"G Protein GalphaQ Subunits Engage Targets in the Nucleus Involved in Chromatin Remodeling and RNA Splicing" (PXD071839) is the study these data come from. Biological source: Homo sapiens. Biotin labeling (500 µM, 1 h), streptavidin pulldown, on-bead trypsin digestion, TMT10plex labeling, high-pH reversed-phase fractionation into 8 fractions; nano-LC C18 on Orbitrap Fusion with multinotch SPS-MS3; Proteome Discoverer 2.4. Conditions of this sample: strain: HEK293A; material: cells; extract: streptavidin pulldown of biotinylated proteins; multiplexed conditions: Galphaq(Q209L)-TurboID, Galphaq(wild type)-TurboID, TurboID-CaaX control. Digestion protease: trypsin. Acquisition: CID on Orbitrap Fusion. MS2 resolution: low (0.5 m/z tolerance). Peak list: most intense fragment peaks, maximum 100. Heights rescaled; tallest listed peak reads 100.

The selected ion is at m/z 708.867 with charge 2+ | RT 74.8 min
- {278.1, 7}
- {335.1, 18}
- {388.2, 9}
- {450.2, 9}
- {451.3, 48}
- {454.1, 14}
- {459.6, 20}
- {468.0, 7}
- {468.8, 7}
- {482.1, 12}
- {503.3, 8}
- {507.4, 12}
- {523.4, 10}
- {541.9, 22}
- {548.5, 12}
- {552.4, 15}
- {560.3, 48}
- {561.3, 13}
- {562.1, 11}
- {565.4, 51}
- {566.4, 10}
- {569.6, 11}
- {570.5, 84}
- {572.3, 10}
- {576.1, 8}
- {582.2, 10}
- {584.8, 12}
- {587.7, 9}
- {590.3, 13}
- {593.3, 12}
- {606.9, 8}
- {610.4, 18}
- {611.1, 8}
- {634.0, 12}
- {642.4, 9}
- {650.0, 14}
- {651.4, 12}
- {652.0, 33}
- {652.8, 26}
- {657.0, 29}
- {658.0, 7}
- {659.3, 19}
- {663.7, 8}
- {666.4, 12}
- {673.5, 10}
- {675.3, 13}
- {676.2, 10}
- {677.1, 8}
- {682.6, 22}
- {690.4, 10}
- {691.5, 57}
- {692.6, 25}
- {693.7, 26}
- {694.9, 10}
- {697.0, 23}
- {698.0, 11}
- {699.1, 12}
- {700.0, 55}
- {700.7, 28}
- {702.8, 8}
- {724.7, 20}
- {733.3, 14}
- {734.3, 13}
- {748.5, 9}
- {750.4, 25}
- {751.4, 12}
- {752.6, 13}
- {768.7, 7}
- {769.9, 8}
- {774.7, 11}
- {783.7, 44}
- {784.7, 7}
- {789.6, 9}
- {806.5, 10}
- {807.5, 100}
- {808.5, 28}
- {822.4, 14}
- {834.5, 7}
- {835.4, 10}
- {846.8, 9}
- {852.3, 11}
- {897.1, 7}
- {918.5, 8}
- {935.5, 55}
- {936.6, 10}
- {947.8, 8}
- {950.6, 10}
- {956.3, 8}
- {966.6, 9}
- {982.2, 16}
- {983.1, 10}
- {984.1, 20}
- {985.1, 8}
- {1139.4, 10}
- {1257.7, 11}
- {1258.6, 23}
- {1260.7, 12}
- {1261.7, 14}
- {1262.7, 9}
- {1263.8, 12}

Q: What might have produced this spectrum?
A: NYGFQGGQNK(+304.21)
Confidence: very strong

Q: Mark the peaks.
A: b2 at 278.1 | b3 at 335.1 | y1 at 451.3 | b4 at 482.1 | y7^2+ at 541.9 | y2 at 565.4 | y2 iso1 at 566.4 | y8^2+ at 570.5 | b5-NH3 at 593.3 | b5 at 610.4 | y9^2+ at 652.0 | precursor-H2O^2+ at 700.0 | y4 at 750.4 | y4 iso1 at 751.4 | y5 at 807.5 | y5 iso1 at 808.5 | b8-H2O at 834.5 | b8-NH3 at 835.4 | b8 at 852.3 | y6-NH3 at 918.5 | y6 at 935.5 | y6 iso1 at 936.6

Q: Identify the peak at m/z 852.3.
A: The peak at m/z 852.3 belongs to b8, i.e. the first 8 residues (NYGFQGGQ), charge 1+.

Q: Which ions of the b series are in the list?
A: b2, b3, b4, b5 and b8.

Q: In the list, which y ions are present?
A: y1, y2, y4, y5, y6, y7, y8 and y9.

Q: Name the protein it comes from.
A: Cell surface hyaluronidase CEMIP2 (CEMIP2, Q9UHN6), residues 837 to 846.